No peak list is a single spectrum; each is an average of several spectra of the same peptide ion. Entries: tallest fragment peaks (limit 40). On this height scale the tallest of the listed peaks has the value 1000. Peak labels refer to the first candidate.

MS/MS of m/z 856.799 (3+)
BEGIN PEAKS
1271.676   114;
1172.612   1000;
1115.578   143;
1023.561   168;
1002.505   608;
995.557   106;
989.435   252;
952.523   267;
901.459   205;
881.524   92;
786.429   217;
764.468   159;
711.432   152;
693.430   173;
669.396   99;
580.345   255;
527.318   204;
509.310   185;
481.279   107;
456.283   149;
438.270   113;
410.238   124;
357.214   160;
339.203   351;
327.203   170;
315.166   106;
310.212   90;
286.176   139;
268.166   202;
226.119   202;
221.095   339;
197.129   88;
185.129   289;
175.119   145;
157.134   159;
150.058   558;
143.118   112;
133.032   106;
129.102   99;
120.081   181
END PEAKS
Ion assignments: 150.058 y1, 221.095 y2, 786.429 y7, 901.459 y8, 1002.505 y9, 1115.578 y10, 1172.612 y11, 1271.676 y12, 185.129 b2, 286.176 b3, 357.214 b4, 456.283 b5, 527.318 b6, 711.432 b8, 268.166 b3-H2O, 339.203 b4-H2O, 438.270 b5-H2O, 509.310 b6-H2O, 580.345 b7-H2O, 693.430 b8-H2O, 764.468 b9-H2O, 157.134 a2, 226.119 internal PQ, 315.166 internal VSQ, 327.203 internal AALA, 410.238 internal PQLA, 481.279 internal PQLAA
Candidate peptides: {"LATAVAALAVSQSNVGITDRPQLAAM": 0.99}
Modified residues: none | Chemical formula: C110H190N32O36S | Calculated mass: 2567.3741 Da | Explained intensity: 78% | Backbone bonds with an ion: 14 of 25 | Source protein: 1-phosphofructokinase (fruK, P0AEW9) | Residues the ladder does not order: L1-A2, A7-L8, A9-N14, R20-A24

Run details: Organism of origin: Escherichia coli. Acquired with HCD fragmentation.